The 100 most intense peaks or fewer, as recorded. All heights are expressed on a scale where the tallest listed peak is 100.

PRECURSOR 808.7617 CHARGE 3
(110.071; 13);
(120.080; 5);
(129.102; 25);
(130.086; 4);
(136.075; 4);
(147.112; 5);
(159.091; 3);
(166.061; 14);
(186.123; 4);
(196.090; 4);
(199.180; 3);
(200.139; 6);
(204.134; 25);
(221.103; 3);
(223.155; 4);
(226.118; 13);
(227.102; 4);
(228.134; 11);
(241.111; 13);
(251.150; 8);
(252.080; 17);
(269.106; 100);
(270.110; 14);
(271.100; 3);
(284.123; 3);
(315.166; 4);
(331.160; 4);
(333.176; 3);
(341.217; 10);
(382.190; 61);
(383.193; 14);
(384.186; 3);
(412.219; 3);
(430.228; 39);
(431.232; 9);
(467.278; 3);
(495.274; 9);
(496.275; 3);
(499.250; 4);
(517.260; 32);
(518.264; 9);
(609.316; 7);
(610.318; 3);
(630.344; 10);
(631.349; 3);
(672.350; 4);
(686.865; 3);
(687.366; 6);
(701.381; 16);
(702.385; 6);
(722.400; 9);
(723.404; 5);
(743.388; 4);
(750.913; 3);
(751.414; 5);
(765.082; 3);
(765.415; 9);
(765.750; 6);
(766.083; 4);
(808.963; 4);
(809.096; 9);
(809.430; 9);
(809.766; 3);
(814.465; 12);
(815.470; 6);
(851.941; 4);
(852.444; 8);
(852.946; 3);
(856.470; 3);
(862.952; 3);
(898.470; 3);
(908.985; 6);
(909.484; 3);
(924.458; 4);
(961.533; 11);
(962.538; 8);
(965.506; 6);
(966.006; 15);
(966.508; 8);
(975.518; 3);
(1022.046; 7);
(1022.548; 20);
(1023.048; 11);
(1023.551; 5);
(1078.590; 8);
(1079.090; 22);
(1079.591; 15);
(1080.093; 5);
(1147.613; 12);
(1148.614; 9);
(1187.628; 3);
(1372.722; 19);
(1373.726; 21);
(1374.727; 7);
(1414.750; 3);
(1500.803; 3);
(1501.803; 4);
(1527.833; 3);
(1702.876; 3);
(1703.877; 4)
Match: MHLINISDKPQWFLAISPEGK (99%)
PTMs: none
Formula: C112H174N28O30S
Mass error: -1.6 ppm
Cleavages seen: 18 of 20
Order taken from the database: S7-D8, P10-Q11
Peaks accounted for:
mz,ion
147.112,y1 +K
204.134,y2 +G
333.176,y3 +E
430.228,y4 +P
517.260,y5 +S
630.344,y6 +I
701.381,y7 +A
814.465,y8 +L
961.533,y9 +F
1147.613,y10 +W
1372.722,y12 +PQ
686.865,y12²⁺
750.913,y13²⁺ +K
1702.876,y15 +SD
851.941,y15²⁺
965.506,y17²⁺ +NI
1022.046,y18²⁺ +I
1078.590,y19²⁺ +L
765.082,y20³⁺ +H
269.106,b2 +MH
382.190,b3 +L
495.274,b4 +I
609.316,b5 +N
722.400,b6 +I
924.458,b8 +SD
129.102,y1-H2O
130.086,y1-NH3
186.123,y2-H2O
315.166,y3-H2O
412.219,y4-H2O
499.250,y5-H2O
241.111,a2
467.278,a4
200.139,int. IN-CO
223.155,int. HL-CO
226.118,int. PQ
227.102,int. PE
228.134,int. IN
251.150,int. HL
284.123,int. PEG
331.160,int. SDK
341.217,int. LIN
672.350,int. PQWFL
743.388,int. PQWFLA
110.071,Imm-H
120.080,Imm-F
159.091,Imm-W
270.110,b2+i
383.193,b3+i
431.232,y4+i
496.275,b4+i
518.264,y5+i
610.318,b5+i
631.349,y6+i
702.385,y7+i
723.404,b6+i
751.414,y13²⁺+i
815.470,y8+i
852.444,y15²⁺+i
852.946,y15²⁺+2i
962.538,y9+i
1148.614,y10+i
1373.726,y12+i
1374.727,y12+2i
1703.877,y15+i

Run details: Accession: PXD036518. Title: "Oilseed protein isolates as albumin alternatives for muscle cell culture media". Alkaline extraction (pH 12.5), acid precipitation (pH 4.5), resolubilization at pH 7.2, 3 kDa ultrafiltration; DTT/IAA, S-trap trypsin digestion; nanoLC C18 100-min gradient, Orbitrap Exploris 480 DDA. Sample details: organism: Brassica napus; material: rapeseed protein isolate; extract: alkaline extraction, acid precipitation, soluble at pH 7.2, ultrafiltration 3 kDa. Proteins were digested with trypsin. Setup: Orbitrap Exploris 480, HCD.